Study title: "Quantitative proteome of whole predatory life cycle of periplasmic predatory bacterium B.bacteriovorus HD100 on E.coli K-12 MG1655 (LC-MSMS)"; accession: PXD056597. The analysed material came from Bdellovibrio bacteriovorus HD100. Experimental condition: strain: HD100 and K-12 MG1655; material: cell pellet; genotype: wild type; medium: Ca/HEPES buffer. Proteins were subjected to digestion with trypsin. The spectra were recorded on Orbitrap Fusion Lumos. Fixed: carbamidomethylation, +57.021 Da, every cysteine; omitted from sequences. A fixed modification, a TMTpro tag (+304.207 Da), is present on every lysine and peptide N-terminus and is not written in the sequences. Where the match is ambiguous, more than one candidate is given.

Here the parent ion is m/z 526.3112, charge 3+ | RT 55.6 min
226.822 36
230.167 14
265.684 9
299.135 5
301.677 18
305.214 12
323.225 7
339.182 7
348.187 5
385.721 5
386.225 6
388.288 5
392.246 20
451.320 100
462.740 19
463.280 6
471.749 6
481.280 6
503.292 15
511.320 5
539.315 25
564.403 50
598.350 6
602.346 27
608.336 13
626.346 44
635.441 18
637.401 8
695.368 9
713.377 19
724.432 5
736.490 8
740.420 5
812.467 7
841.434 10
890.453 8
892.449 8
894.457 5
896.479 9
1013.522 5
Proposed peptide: SFSSQTALK (confidence 99%)
Calculated monoisotopic mass: 1575.9118 Da; Backbone bonds with an ion: 8 of 8; From protein: Spermidine/putrescine transport ATP-binding protein potA (Bd1419, Q6MN44); Taxon: Bdellovibrio bacteriovorus
Assignments: 305.214 is whole tag, 392.246 is b1, 451.320 is y1, 511.320 is a2, 539.315 is b2, 564.403 is y2, 598.350 is a3, 608.336 is b3-H2O, 626.346 is b3, 635.441 is y3, 695.368 is b4-H2O, 713.377 is b4, 736.490 is y4, 841.434 is b5, 1013.522 is b7